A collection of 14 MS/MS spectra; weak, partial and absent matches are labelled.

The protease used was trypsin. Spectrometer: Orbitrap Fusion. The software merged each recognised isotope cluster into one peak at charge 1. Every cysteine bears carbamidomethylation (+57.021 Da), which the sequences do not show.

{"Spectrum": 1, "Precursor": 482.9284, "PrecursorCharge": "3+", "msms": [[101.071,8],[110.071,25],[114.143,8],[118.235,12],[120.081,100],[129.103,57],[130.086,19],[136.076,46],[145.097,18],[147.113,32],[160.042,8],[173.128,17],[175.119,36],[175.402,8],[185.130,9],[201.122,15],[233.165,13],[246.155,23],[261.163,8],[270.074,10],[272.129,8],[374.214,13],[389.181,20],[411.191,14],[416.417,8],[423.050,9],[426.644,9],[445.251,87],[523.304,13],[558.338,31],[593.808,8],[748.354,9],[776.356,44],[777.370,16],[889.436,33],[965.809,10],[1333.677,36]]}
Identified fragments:
imm(F): 120.081
y4: 445.251
b6: 776.356
y11: 1333.677
y1: 175.119
b7: 889.436
y5: 558.338
y2: 246.155
y3: 374.214
a2: 233.165
int. IA: 185.130
imm(Q): 101.071
y10^2: 593.808
b2: 261.163
Peptide candidates:
- LFDRDELIAQAR, 99%

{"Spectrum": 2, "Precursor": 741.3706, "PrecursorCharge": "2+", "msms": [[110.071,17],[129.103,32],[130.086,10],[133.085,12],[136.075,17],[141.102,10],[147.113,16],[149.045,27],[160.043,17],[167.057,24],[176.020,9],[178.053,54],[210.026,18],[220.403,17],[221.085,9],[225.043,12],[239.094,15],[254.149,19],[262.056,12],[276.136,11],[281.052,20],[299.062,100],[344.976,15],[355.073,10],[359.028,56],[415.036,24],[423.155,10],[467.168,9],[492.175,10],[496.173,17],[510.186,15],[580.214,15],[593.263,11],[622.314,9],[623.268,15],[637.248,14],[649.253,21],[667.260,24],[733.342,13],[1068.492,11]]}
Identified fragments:
y1-H2O: 129.103
y1: 147.113
y6-NH3: 733.342
b2: 276.136
y1-NH3: 130.086
y5: 622.314
Peptide candidates:
- M[Oxidation]KDVELQAFEQK, 90%

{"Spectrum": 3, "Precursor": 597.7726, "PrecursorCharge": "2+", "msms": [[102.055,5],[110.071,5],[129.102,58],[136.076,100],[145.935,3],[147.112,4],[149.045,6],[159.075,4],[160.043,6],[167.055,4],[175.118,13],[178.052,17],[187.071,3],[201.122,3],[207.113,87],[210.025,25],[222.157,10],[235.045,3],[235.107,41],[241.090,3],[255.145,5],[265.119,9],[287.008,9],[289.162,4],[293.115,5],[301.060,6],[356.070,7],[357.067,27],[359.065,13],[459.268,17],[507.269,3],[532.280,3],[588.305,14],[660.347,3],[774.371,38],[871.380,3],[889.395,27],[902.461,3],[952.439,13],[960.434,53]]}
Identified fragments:
imm(Y): 136.076
a2: 207.113
y9: 960.434
b2: 235.107
y7: 774.371
y8: 889.395
y4: 459.268
y5: 588.305
y1: 175.118
imm(E): 102.055
y2: 289.162
int. AD-CO: 159.075
int. AD: 187.071
y8-H2O: 871.380
Peptide candidates:
- AYADGEEGLNR, 99%

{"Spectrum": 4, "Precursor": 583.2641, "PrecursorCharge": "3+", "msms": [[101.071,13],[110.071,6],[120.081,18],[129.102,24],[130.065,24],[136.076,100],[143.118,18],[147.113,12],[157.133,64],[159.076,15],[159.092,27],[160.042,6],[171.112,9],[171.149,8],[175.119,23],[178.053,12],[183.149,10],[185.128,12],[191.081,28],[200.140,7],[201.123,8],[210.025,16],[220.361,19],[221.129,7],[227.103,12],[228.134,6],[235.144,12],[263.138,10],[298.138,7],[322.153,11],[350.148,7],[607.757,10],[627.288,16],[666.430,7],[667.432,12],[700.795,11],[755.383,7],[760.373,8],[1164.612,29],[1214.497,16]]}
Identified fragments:
imm(Y): 136.076
a2: 157.133
imm(W): 159.092
y1: 175.119
y5: 627.288
y10: 1214.497
b2: 185.128
y11^2: 700.795
int. YW-CO: 322.153
y10^2: 607.757
int. YW: 350.148
y6: 755.383
Peptide candidates:
- AIYWNDDDKGMTYR, 90%

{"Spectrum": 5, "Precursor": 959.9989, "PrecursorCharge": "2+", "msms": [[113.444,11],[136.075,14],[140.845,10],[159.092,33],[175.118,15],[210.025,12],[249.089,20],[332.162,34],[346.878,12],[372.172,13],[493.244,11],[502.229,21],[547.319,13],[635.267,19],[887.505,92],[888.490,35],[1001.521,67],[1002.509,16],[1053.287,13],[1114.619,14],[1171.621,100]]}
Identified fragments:
y12: 1171.621
y9: 887.505
y10: 1001.521
b3: 332.162
b5-H2O: 502.229
int. M[Oxidation]T: 249.089
b6: 635.267
y1: 175.118
y11: 1114.619
y5: 547.319
Peptide candidates:
- AIM[Oxidation]TSDLGLNPATAGTTIR, 90%

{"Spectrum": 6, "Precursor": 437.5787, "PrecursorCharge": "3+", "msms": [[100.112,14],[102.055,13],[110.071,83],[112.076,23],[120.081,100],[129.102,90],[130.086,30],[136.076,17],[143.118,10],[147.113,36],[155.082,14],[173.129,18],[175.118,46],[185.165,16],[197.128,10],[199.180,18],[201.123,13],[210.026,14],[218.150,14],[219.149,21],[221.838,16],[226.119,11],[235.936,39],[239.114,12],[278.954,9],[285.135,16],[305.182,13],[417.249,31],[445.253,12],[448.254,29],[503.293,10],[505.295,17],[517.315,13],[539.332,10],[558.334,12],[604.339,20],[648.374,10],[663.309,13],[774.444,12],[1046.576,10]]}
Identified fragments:
imm(F): 120.081
y1-H2O: 129.102
imm(H): 110.071
y1: 147.113
y1-NH3: 130.086
a2: 219.149
y5: 505.295
y2: 218.150
y3: 305.182
y2-NH3: 201.123
y10-H2O: 1046.576
Peptide candidates:
- VFHTAHLSLSAK, 90%

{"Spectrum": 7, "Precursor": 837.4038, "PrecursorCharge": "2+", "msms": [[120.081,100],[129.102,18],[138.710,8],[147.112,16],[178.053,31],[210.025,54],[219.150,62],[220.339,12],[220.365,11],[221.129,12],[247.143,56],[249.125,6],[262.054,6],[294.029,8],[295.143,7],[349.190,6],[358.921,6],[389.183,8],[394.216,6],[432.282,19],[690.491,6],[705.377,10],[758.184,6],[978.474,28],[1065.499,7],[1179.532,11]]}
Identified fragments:
imm(F): 120.081
a2: 219.150
b2: 247.143
y10: 978.474
y4: 432.282
y1-H2O: 129.102
y1: 147.112
int. FT-CO: 221.129
y12: 1179.532
y7: 705.377
y11: 1065.499
int. FF: 295.143
int. FT: 249.125
b3: 394.216
Peptide candidates:
- VFFTNSGSESADTALK, 99%

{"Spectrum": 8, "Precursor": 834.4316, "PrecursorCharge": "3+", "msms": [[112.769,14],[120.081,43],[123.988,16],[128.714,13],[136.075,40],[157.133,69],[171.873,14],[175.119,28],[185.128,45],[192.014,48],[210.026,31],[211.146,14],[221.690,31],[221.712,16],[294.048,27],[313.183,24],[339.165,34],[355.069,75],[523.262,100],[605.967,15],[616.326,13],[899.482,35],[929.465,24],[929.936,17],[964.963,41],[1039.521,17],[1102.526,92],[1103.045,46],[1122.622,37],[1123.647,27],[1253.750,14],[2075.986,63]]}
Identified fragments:
y5: 523.262
y20^2: 1102.526
a2: 157.133
y18: 2075.986
b2: 185.128
imm(F): 120.081
y17^2: 964.963
imm(Y): 136.075
y1: 175.119
y16^2: 929.465
Peptide candidates:
- ALIGAFANQNLVNFHRPDGAGYR, 90%

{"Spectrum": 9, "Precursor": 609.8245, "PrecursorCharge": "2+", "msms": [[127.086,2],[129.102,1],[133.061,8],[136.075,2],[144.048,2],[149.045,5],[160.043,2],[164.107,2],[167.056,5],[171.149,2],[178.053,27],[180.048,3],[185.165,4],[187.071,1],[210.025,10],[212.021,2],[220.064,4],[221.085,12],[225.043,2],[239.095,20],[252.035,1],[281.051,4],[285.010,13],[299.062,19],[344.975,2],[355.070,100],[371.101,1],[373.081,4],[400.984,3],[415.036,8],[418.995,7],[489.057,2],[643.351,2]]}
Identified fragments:
y6: 643.351
imm(Y): 136.075
Peptide candidates:
- LADYIGQPSVR, 60%

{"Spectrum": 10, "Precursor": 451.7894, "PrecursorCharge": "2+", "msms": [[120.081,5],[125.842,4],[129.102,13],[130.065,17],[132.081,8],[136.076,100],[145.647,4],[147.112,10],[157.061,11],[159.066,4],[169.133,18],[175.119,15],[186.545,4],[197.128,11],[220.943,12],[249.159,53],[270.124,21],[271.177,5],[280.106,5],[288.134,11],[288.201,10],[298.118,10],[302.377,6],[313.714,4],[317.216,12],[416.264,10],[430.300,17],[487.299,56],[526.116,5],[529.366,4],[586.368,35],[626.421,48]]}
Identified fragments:
imm(Y): 136.076
a2: 249.159
y6: 626.421
int. PV-CO: 169.133
y4: 430.300
y1-H2O: 129.102
y3: 317.216
int. PV: 197.128
y1: 147.112
y6^2: 313.714
y5: 529.366
Peptide candidates:
- YLPVLGLK, 99%

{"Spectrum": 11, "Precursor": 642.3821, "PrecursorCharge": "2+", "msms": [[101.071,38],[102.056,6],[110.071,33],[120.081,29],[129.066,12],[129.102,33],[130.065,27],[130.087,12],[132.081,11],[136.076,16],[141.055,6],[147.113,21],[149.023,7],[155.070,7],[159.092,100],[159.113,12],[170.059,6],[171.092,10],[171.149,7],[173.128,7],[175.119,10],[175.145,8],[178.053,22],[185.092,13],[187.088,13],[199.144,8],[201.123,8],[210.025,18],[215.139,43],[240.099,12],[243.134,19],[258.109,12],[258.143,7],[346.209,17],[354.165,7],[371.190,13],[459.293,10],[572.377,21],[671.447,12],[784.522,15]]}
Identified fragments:
a2: 215.139
imm(Q): 101.071
y1-H2O: 129.102
y5: 572.377
y1: 147.113
b2: 243.134
y3: 346.209
y7: 784.522
b3: 371.190
y6: 671.447
y1-NH3: 130.087
y4: 459.293
b3-NH3: 354.165
y2-NH3: 258.143
imm(E): 102.056
Peptide candidates:
- LEQELVLLAQK, 99%

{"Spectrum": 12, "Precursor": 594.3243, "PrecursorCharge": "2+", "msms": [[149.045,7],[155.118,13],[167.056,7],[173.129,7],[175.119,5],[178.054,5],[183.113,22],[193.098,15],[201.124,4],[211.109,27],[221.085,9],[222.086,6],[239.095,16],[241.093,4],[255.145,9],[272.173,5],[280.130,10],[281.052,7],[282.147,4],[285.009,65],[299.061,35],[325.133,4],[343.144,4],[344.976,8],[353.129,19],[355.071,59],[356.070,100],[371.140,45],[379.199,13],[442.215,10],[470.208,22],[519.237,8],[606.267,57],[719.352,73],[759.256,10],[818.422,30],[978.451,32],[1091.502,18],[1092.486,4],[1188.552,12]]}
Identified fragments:
b2-H2O: 183.113
a2: 173.129
y1: 175.119
b2: 201.124
Peptide candidates:
- VTAGQESVIAGR, 60%

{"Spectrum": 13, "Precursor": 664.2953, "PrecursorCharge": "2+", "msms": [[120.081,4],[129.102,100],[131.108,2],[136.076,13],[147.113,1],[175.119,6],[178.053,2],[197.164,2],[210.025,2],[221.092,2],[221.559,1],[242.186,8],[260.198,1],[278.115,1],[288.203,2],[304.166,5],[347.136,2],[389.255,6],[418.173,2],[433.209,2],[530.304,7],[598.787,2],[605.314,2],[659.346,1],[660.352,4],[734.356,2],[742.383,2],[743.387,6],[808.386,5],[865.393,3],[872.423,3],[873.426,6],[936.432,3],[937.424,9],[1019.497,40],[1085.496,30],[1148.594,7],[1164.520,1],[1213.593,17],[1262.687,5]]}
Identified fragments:
y1-H2O: 129.102
imm(Y): 136.076
y2-H2O: 242.186
y8: 936.432
y7: 865.393
y7^2: 433.209
y6: 734.356
b2: 221.092
y5: 605.314
b3: 278.115
y1: 147.113
y11: 1164.520
y2: 260.198
Peptide candidates:
- YGGNAMESEELK, 90%

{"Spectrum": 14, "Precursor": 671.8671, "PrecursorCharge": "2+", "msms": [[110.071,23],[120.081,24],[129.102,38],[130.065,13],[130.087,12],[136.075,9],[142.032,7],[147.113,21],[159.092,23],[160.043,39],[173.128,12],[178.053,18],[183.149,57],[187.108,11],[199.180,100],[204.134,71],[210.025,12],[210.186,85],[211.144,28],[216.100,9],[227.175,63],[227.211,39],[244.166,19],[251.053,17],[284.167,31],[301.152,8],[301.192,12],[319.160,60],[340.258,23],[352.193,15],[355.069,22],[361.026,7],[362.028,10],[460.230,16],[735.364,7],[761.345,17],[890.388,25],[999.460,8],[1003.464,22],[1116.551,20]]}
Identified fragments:
a2: 199.180
b2: 227.175
y1-H2O: 129.102
y7: 890.388
b3: 340.258
imm(W): 159.092
y8: 1003.464
y1: 147.113
y9: 1116.551
y2: 244.166
y6: 761.345
y1-NH3: 130.087
Peptide candidates:
- LILIESWDEPK, 99%